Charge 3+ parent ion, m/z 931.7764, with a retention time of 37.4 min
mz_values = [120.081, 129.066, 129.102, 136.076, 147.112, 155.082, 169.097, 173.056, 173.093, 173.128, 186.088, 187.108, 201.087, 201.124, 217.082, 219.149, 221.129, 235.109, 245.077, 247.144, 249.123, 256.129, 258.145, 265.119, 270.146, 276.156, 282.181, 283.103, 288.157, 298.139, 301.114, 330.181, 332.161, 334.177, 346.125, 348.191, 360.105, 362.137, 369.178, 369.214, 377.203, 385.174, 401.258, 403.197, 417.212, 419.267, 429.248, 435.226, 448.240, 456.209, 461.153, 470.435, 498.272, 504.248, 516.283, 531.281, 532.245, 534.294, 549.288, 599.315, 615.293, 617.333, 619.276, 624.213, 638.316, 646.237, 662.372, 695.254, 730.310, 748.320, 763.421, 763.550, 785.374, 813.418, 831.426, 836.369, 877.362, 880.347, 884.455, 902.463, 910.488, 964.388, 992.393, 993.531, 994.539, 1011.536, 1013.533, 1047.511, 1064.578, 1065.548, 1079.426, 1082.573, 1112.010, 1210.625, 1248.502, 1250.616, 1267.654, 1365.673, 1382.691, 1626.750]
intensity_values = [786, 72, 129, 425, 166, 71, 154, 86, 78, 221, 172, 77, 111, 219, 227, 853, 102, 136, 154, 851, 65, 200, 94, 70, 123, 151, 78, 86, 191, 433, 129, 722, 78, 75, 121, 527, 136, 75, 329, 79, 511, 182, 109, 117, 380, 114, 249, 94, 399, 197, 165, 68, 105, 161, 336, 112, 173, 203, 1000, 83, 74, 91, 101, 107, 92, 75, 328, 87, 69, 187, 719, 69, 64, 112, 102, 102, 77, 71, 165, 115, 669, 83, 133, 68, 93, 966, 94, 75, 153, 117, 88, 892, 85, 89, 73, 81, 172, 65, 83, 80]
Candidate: FVTVSPAEAYTDEDGQATFTITATEK selected as M+1, 0.99
Modified residues: none; Theoretical neutral mass: 2791.3076 Da
Marked peaks:
F immonium	120.081
y1-H2O	129.102
Y immonium	136.076
y1	147.112
internal AT-H2O	155.082
internal PA	169.097
internal DG	173.056
internal AT	173.093
internal VT-CO	173.128
internal GQ	186.088
internal VS	187.108
internal AE	201.087
internal VT	201.124
internal TD	217.082
a2	219.149
internal TF-CO	221.129
internal AY	235.109
internal DE	245.077
b2	247.144
internal TF	249.123
internal SPA	256.129
y2-H2O	258.145
internal YT	265.119
internal TVS-H2O	270.146
y2	276.156
internal TVS	288.157
internal PAE	298.139
internal DGQ	301.114
b3-H2O	330.181
internal TDE	346.125
b3	348.191
internal DED	360.105
internal PAEA	369.178
y3	377.203
internal SPAE	385.174
b4-H2O	429.248
y4	448.240
internal TDED	461.153
b5-H2O	516.283
y5-H2O	531.281
b5	534.294
y5	549.288
y6	662.372
y7	763.421
b8-H2O	813.418
b8	831.426
b9-H2O	884.455
b9	902.463
y8	910.488
y9-H2O	993.531
y9-H2O iso1	994.539
y9	1011.536
b10-H2O	1047.511
y10-NH3	1065.548
y10	1082.573
y11	1210.625
y12-NH3	1250.616
y12	1267.654
y13	1382.691
y15	1626.750

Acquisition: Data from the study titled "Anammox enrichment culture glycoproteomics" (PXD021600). Species in the dataset: Candidatus Kuenenia stuttgartensis and Candidatus Brocadia sapporoensis. Experimental condition: material: enrichment culture biomass. Proteins were subjected to digestion with trypsin. Instrument and fragmentation method: Q Exactive, HCD.